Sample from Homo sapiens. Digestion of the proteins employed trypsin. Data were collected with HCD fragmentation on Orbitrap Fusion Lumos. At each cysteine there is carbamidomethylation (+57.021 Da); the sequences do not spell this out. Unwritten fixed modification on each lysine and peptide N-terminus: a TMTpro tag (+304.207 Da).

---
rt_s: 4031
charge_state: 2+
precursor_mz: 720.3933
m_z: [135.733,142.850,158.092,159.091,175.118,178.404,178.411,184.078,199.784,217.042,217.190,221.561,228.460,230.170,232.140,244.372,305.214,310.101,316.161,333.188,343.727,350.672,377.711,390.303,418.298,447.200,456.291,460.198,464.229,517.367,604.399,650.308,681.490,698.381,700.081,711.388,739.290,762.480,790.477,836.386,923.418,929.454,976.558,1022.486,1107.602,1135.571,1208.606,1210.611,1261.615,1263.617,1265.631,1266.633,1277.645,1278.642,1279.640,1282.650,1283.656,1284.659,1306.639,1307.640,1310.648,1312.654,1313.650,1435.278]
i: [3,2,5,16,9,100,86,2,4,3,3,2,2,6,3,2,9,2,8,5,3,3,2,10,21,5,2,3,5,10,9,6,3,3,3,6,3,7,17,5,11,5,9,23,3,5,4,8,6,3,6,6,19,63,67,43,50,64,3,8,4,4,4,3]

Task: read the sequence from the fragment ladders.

Neutral precursor mass: 1438.772 Da, from m/z 720.3933 at charge 2+.

y series read C-terminus first; origin at water plus a proton (19.018):
y1 175.118: +156.100 = R
y2 232.140: +57.022 = G
y3 333.188: +101.048 = T
y4 464.229: +131.041 = M
y5 650.308: +186.079 = W
y6 836.386: +186.078 = W
y7 923.418: +87.032 = S
y8 1022.486: +99.068 = V
Interval from the last y ion to the full peptide (MH+): 417.29 = L/I with the terminal +304.21

Reading from the N-terminal end, the b series starts at a proton (1.007):
b1 418.298: +417.291 = L/I with the terminal +304.21
b2 517.367: +99.069 = V
b3 604.399: +87.032 = S
b4 790.477: +186.078 = W
b5 976.558: +186.081 = W
b6 1107.602: +131.044 = M
Last b ion to whole peptide (MH+, less water): 314.17 = a gap that this step does not resolve

Record: peptide IVSWWMTGR, matched; mass 1438.772 Da, calculated. The ladders do not distinguish L from I.

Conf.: 99%
Annotation: 175.118 y1 | 232.140 y2 | 333.188 y3 | 464.229 y4 | 650.308 y5 | 836.386 y6 | 923.418 y7 | 1022.486 y8 | 418.298 b1 | 517.367 b2 | 604.399 b3 | 790.477 b4 | 976.558 b5 | 1107.602 b6 | 158.092 y1-NH3 | 316.161 y3-NH3 | 447.200 y4-NH3 | 390.303 a1 | 762.480 a4 | 711.388 precursor-H2O++ | 460.198 int(SWW) | 159.091 W immonium | 305.214 whole tag